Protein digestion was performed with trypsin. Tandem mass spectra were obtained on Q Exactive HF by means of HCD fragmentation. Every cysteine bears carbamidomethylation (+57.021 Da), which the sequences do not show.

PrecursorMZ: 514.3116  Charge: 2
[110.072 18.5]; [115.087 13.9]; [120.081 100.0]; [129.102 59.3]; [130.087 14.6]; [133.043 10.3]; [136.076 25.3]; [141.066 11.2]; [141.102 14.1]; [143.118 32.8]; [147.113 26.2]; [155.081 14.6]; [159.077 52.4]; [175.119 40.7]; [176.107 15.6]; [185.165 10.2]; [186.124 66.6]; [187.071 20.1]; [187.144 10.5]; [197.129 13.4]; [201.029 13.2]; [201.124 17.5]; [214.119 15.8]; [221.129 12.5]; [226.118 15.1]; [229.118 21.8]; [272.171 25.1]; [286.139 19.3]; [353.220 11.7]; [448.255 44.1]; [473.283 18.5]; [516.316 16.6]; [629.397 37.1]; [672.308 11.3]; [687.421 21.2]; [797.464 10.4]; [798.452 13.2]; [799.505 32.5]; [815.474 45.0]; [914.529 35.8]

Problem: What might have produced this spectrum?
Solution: LDGLLEVIR (confidence 0.99)

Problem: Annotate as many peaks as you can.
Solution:
- 175.119: y1
- 629.397: y5
- 914.529: y8
- 799.505: y7
- 229.118: b2
- 286.139: b3
- 201.124: a2
- 516.316: y4

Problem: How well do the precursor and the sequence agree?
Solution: m/z (calc) = 514.3109; error = +1.3 ppm.